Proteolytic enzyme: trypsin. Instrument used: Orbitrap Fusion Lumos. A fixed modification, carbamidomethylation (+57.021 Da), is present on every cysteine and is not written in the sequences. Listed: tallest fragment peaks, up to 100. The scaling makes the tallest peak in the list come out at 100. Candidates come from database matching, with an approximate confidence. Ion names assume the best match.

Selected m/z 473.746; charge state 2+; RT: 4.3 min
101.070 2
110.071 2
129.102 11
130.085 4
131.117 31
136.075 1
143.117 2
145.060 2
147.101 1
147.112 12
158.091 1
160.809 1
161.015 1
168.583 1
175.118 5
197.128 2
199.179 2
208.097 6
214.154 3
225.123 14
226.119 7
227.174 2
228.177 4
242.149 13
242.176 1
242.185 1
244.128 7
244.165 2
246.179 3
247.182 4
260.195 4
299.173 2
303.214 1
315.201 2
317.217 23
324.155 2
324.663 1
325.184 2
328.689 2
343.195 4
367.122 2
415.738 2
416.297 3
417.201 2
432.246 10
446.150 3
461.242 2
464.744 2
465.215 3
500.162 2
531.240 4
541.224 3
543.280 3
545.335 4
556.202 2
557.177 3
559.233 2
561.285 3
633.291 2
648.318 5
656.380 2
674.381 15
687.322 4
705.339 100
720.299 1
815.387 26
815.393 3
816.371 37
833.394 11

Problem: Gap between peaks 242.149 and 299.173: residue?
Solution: That is a gap of 57.024, so it matches glycine (G) (residue mass 57.021).

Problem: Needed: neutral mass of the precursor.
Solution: 945.477 Da [(m/z − 1.00728) × 2].

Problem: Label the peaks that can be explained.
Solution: 147.112 y1 | 260.195 y2 | 317.217 y3 | 432.246 y4 | 561.285 y5 | 648.318 y6 | 324.663 y6++ | 705.339 y7 | 833.394 y8 | 417.201 y8++ | 242.149 b2 | 299.173 b3 | 129.102 y1-H2O | 130.085 y1-NH3 | 242.185 y2-H2O | 543.280 y5-H2O | 687.322 y7-H2O | 815.387 y8-H2O | 816.371 y8-NH3 | 225.123 b2-NH3 | 214.154 a2 | 145.060 GS internal | 101.070 imm(Q)

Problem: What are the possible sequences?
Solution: LQGSEDGLK
How sure: almost certain

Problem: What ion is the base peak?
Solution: m/z 705.339 is identified as y7, representing the last 7 residues (GSEDGLK), charge 1+.

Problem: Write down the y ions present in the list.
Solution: y1, y2, y3, y4, y5, y6, y7 and y8.

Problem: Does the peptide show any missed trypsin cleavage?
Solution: No missed cleavages.

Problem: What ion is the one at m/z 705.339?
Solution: For m/z 705.339, the assignment is y7: the last 7 residues (GSEDGLK), charge 1+.